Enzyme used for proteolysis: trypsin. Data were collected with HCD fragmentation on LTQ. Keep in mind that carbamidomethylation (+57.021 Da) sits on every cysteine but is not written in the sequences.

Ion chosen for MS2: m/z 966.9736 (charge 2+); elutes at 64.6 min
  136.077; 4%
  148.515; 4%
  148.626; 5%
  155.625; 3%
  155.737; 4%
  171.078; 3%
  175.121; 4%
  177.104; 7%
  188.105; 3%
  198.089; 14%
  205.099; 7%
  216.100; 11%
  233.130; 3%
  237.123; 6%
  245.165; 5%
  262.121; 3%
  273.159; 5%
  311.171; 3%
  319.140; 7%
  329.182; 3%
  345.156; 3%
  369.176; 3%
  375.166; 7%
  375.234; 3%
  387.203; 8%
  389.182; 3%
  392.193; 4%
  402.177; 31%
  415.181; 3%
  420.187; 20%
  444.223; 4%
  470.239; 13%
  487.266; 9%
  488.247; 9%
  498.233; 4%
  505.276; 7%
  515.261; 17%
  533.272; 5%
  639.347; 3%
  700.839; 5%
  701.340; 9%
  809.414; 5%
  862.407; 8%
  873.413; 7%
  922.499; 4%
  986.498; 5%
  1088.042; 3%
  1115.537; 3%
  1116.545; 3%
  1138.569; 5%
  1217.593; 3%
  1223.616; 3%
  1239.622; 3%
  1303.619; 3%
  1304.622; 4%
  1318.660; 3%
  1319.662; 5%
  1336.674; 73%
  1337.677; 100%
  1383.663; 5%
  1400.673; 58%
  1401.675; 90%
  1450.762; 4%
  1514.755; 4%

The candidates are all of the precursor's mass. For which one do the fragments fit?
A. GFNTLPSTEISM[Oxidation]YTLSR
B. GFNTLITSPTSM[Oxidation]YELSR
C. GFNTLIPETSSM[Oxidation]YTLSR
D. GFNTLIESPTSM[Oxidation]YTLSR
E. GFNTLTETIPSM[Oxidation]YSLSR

A: GFNTLPSTEISM[Oxidation]YTLSR. Matching the b and y ions to the spectrum gives 13 for A, 8 for B, 10 for C, 10 for D and 8 for E.

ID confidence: secure
Peaks accounted for: 175.121 y(1) | 375.234 y(3) | 639.347 y(5) | 873.413 y(7) | 986.498 y(8) | 1115.537 y(9) | 1303.619 y(11) | 1400.673 y(12) | 700.839 y(12)++ | 205.099 b(2) | 319.140 b(3) | 420.187 b(4) | 533.272 b(5) | 809.414 y(7)-CH4SO | 922.499 y(8)-CH4SO | 1239.622 y(11)-CH4SO | 1336.674 y(12)-CH4SO | 402.177 b(4)-H2O | 515.261 b(5)-H2O | 177.104 a(2) | 392.193 a(4) | 505.276 a(5) | 311.171 int NTL-H2O | 329.182 int NTL | 415.181 int PSTE | 136.077 imm. Y | 1116.545 y(9) isotope | 1304.622 y(11) isotope | 1337.677 y(12)-CH4SO isotope | 1401.675 y(12) isotope